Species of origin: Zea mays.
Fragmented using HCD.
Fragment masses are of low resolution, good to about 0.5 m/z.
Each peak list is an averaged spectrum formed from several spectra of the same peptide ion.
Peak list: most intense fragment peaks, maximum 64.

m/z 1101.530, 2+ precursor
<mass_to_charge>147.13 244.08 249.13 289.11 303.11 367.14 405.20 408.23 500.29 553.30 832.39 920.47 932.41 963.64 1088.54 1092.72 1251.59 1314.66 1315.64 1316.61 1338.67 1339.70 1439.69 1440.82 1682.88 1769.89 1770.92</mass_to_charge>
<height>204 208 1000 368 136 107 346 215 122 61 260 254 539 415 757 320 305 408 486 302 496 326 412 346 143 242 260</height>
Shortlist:
1. YIGVSNETSYGVMEFVHAAK (prob. 0.99)
PTMs: none
Chemical formula: C99H148N24O31S
Explained intensity: 74%
Order not fixed by the main ion series: Y1-I2, G3-V4, N6-E7, G11-V12, M13-H17
Peak labels: 147.13 y1; 249.13 a2; 289.11 y3; 405.20 a4; 408.23 y4-H2O; 932.41 y8; 963.64 y18++; 1088.54 y10; 1092.72 precursor-H2O++; 1251.59 y11; 1338.67 y12; 1339.70 y12 13C; 1439.69 y13; 1440.82 y13 13C; 1682.88 y15; 1769.89 y16; 1770.92 y16 13C